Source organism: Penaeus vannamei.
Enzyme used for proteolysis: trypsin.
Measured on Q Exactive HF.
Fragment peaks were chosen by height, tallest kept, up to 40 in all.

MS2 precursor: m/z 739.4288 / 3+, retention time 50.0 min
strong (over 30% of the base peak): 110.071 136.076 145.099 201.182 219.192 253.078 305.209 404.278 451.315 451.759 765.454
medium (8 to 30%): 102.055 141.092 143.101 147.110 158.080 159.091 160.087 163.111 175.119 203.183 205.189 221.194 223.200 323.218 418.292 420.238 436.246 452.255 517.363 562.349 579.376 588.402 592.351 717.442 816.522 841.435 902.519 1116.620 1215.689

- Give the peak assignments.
  102.055 Imm-E; 110.071 Imm-H; 159.091 Imm-W; 404.278 b1; 451.315 y1; 451.759 y4++; 517.363 b2; 562.349 y2-NH3; 579.376 y2; 588.402 b3; 717.442 b4; 765.454 y3; 816.522 b5; 902.519 y4; 1116.620 b8; 1215.689 b9

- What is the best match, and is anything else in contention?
  (itraq8)-VLAEVNADVVHWQK(itraq8)
Probability correct: 0.99

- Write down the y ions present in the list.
  y1, y2, y3 and y4.

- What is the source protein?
  protein-glutamine gamma-glutamyltransferase (B6CGM1), residues 455 to 468; it is shared, with other genes numbering 1.

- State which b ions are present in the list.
  b1, b2, b3, b4, b5, b8 and b9.